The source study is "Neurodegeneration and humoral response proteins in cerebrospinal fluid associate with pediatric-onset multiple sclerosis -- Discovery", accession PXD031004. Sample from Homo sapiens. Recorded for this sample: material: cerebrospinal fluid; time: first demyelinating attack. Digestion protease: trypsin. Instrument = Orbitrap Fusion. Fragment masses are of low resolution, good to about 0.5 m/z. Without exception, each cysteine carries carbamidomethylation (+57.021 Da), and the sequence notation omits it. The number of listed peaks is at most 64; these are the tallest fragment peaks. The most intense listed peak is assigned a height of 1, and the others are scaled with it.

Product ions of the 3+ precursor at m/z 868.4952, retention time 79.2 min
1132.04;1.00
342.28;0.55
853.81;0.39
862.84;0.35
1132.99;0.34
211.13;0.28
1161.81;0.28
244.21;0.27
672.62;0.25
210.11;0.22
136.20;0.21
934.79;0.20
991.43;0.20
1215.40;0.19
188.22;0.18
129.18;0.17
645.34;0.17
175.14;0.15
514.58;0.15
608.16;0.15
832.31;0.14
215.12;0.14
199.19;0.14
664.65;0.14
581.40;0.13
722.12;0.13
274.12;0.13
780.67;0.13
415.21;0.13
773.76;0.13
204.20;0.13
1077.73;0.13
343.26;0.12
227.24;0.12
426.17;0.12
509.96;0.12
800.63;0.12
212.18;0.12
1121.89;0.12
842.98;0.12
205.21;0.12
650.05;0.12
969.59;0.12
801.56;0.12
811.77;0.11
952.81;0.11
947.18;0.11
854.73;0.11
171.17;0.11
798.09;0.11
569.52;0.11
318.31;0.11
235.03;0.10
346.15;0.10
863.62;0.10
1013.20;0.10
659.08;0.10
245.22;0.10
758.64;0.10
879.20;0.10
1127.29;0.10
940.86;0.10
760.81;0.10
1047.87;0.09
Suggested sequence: ANRPFLVFIREVPLNTIIFMGR
Posterior probability: 0.99
Other candidates: n/a
Molecular formula: C122H195N33O28S
Theoretical neutral mass: 2602.4570 Da
Precursor mass error: +2.6 ppm
Share of listed intensity explained: 38%
Protein match: Antithrombin-III (SERPINC1, P01008)
Protein positions: 436-457
Neutral mass: 2602.464 Da
Stretches of unproven order: A1-R3, P4-I9, P13-T16, F19-G21
Fragment ions: 175.14: y1, 215.12: y2-NH3, 342.28: b3, 346.15: y3-NH3, 581.40: y10²⁺, 608.16: b10²⁺, 672.62: b11²⁺, 722.12: b12²⁺, 773.76: y13²⁺, 862.84: precursor-H2O³⁺, 934.79: b16²⁺, 991.43: b17²⁺, 1047.87: b18²⁺, 1132.04: y19²⁺, 1161.81: y10, 1215.40: b21²⁺